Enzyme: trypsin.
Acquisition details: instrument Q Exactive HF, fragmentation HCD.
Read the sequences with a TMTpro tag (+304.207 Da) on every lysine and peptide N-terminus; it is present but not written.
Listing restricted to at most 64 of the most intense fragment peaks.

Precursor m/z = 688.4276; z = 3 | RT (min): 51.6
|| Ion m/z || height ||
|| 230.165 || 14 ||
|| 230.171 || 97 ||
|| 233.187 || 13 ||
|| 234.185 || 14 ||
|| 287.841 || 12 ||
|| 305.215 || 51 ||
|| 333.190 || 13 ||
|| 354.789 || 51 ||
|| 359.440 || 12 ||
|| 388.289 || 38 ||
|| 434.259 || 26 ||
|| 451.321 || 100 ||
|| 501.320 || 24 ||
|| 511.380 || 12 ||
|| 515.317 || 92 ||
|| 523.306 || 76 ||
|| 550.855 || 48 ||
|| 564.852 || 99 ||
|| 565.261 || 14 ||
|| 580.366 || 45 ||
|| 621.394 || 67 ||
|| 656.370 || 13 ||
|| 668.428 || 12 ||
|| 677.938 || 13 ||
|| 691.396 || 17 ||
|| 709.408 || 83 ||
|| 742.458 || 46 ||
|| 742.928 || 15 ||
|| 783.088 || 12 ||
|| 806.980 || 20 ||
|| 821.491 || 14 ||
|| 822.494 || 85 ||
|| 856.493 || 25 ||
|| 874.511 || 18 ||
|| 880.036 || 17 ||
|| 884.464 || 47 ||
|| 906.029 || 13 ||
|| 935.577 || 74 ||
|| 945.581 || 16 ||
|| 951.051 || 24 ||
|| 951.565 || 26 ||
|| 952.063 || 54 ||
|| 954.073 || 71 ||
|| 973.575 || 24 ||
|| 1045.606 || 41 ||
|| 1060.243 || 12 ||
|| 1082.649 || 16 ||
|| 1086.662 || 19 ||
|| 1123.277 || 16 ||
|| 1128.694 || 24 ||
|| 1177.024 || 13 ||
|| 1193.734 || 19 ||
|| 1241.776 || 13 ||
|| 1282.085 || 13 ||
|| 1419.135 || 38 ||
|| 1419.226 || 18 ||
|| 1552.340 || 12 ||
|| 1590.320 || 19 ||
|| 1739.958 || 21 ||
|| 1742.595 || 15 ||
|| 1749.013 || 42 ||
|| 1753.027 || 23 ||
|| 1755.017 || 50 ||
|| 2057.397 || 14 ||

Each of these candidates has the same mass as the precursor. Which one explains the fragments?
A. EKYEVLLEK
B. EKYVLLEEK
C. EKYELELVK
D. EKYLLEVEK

B; EKYVLLEEK. Totals of matched b and y ions: 6 for A, 14 for B, 4 for C and 6 for D.

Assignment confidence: secure
Peak annotations: whole tag at 305.215, b1 at 434.259, y1 at 451.321, b3^2 at 515.317, b4^2 at 564.852, y2 at 580.366, b5^2 at 621.394, b6^2 at 677.938, y3-H2O at 691.396, y3 at 709.408, b7^2 at 742.458, b8^2 at 806.980, y4 at 822.494, y5 at 935.577, b4 at 1128.694, b5 at 1241.776